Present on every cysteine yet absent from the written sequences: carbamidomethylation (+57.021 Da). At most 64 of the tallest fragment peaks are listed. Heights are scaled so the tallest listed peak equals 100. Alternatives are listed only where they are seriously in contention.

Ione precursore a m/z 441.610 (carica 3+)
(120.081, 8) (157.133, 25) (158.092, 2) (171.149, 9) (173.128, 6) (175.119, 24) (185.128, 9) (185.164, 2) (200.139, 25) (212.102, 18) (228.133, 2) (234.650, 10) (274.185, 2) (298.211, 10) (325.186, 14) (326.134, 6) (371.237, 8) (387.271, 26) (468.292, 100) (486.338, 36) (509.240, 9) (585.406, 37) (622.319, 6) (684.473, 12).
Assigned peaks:
175.119: y1
274.185: y2
387.271: y3
486.338: y4
585.406: y5
684.473: y6
228.133: b2
158.092: y1-NH3
622.319: b7-NH3
200.139: a2
298.211: int VVV
Best match: NIGPSGLVVVIVR
Certainty: confident, 99%
PTMs: none; Intensity explained: 45%; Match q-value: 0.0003; Protein: Phosphoserine aminotransferase (serC, Q88M07); Organism: Pseudomonas putida; Measured neutral mass: 1321.808 Da; Stretches of unproven order: N1-I2, G3-L7

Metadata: The biological source of the sample is Pseudomonas putida KT2440. The sample: strain: PaW85 (KT2440 isogenic); material: whole cells; genotype: rluA deletion; medium: M9 glucose + casamino acids; time: mid-log phase. Digest: trypsin. The instrument was LTQ Orbitrap XL.